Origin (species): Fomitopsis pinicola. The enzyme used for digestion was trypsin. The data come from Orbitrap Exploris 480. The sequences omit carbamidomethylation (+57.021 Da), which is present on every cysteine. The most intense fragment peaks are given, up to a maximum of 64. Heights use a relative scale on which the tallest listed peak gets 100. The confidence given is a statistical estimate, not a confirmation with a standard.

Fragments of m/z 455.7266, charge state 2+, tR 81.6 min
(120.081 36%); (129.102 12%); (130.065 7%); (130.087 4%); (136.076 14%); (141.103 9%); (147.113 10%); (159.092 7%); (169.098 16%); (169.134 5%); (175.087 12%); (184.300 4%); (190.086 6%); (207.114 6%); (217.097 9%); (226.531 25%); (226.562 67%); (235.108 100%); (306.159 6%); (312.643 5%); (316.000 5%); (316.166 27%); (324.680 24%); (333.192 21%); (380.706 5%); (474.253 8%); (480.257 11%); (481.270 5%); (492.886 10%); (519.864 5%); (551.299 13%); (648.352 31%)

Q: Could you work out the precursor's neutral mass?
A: Neutral mass = 2 × (m/z − 1.00728) = 909.439 Da.

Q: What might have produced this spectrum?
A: {"DFPAFWK": "99%"}

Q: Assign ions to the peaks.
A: y1 (147.113); y2 (333.192); y3 (480.257); y4 (551.299); y5 (648.352); y5^2 (324.680); y1-18 (129.102); y1-17 (130.087); y2-17 (316.166); a2 (235.108); PA-28 internal (141.103); PA internal (169.098); imm(F) (120.081); imm(W) (159.092)